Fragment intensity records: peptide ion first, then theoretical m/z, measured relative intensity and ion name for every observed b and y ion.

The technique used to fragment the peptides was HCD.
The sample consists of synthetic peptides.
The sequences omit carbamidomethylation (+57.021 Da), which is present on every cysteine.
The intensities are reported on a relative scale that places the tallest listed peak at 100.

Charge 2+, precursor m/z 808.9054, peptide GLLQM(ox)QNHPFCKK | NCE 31
(147.113,9%) [y1], (171.113,23%) [b2], (275.208,14%) [y2], (284.197,20%) [b3], (435.238,23%) [y3]
(582.307,11%) [y4], (603.281,9%) [y9²⁺], (667.311,22%) [y10²⁺], (679.360,100%) [y5], (723.853,27%) [y11²⁺]
(816.419,17%) [y6], (930.461,19%) [y7], (938.451,30%) [b8], (1058.520,8%) [y8], (1182.572,12%) [b10]
(1205.555,21%) [y9], (1333.614,11%) [y10]

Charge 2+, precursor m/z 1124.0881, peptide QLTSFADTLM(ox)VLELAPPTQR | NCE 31
(175.119,3%) [y1], (242.150,5%) [b2], (303.178,1%) [y2], (343.198,3%) [b3], (501.278,5%) [y4]
(598.331,100%) [y5], (648.335,1%) [b6], (669.368,25%) [y6], (763.362,1%) [b7], (782.452,12%) [y7]
(864.410,1%) [b8], (911.495,15%) [y8], (1024.579,14%) [y9], (1123.647,21%) [y10], (1223.598,1%) [b11]
(1270.682,7%) [y11], (1383.766,4%) [y12], (1484.814,3%) [y13], (1599.841,4%) [y14], (1670.878,3%) [y15]

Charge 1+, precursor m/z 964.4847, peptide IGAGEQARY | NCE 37
(171.113,60%) [b2], (242.150,34%) [b3], (299.171,34%) [b4], (338.182,30%) [y2], (409.219,24%) [y3]
(428.214,47%) [b5], (537.278,100%) [y4], (556.273,37%) [b6], (627.310,23%) [b7], (723.342,15%) [y6]
(783.411,62%) [b8], (794.379,20%) [y7], (851.401,14%) [y8]

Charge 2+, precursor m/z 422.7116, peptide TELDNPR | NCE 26
(175.119,2%) [y1], (231.098,43%) [b2], (251.124,1%) [y4²⁺], (272.172,10%) [y2], (307.666,2%) [y5²⁺]
(344.182,1%) [b3], (372.188,1%) [y6²⁺], (386.215,19%) [y3], (459.209,1%) [b4], (501.242,27%) [y4]
(573.251,1%) [b5], (614.326,100%) [y5], (743.368,11%) [y6]

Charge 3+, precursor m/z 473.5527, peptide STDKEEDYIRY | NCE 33
(182.081,100%) [y1], (189.087,49%) [b2], (338.182,49%) [y2], (451.266,82%) [y3], (558.272,37%) [y8²⁺]
(614.330,63%) [y4], (615.786,24%) [y9²⁺], (729.357,45%) [y5], (858.399,58%) [y6], (987.442,83%) [y7]

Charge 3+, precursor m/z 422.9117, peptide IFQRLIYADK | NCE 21
(147.113,3%) [y1], (248.624,1%) [y4²⁺], (261.160,6%) [b2], (262.140,2%) [y2], (273.163,1%) [b4²⁺]
(329.705,3%) [b5²⁺], (333.177,2%) [y3], (386.247,1%) [b6²⁺], (389.218,1%) [b3], (439.758,3%) [y7²⁺]
(496.240,11%) [y4], (503.788,62%) [y8²⁺], (545.319,1%) [b4], (560.811,1%) [b9²⁺], (577.322,100%) [y9²⁺]
(609.324,2%) [y5], (658.404,5%) [b5], (722.408,1%) [y6], (771.488,1%) [b6], (934.551,1%) [b7]

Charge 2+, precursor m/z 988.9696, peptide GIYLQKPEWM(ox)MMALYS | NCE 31
(171.113,10%) [b2], (269.113,57%) [y2], (334.176,100%) [b3], (447.260,39%) [b4], (558.298,14%) [b9²⁺]
(575.319,22%) [b5], (631.816,69%) [b10²⁺], (697.336,28%) [b11²⁺], (703.414,11%) [b6], (798.375,8%) [b13²⁺]
(1262.624,33%) [b10], (1393.664,17%) [b11], (1595.742,6%) [b13]

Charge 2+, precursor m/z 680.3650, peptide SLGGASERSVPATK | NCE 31
(147.113,26%) [y1], (201.123,21%) [b2], (248.160,46%) [y2], (258.145,5%) [b3], (315.166,4%) [b4]
(319.198,5%) [y3], (386.203,3%) [b5], (416.250,100%) [y4], (423.209,2%) [b9²⁺], (472.743,2%) [b10²⁺]
(473.235,2%) [b6], (487.767,2%) [y9²⁺], (515.319,3%) [y5], (521.270,5%) [b11²⁺], (523.285,2%) [y10²⁺]
(551.796,8%) [y11²⁺], (556.788,3%) [b12²⁺], (580.307,49%) [y12²⁺], (602.351,2%) [y6], (607.312,4%) [b13²⁺]
(636.849,12%) [y13²⁺], (758.452,4%) [y7], (845.411,9%) [b9], (887.495,4%) [y8], (944.480,89%) [b10]
(974.527,13%) [y9], (1041.532,1%) [b11], (1045.564,4%) [y10], (1102.585,6%) [y11], (1112.569,35%) [b12]
(1159.607,46%) [y12], (1213.617,20%) [b13]

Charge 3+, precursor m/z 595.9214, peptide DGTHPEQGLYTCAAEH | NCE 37
(156.077,100%) [y1], (285.119,9%) [y2], (294.116,2%) [y5²⁺], (356.156,7%) [y3], (383.162,4%) [b7²⁺]
(411.162,11%) [b4], (427.194,9%) [y4], (587.224,6%) [y5], (637.258,3%) [b6], (688.272,11%) [y6]
(765.316,3%) [b7], (822.338,22%) [b8], (851.335,4%) [y7], (935.422,11%) [b9]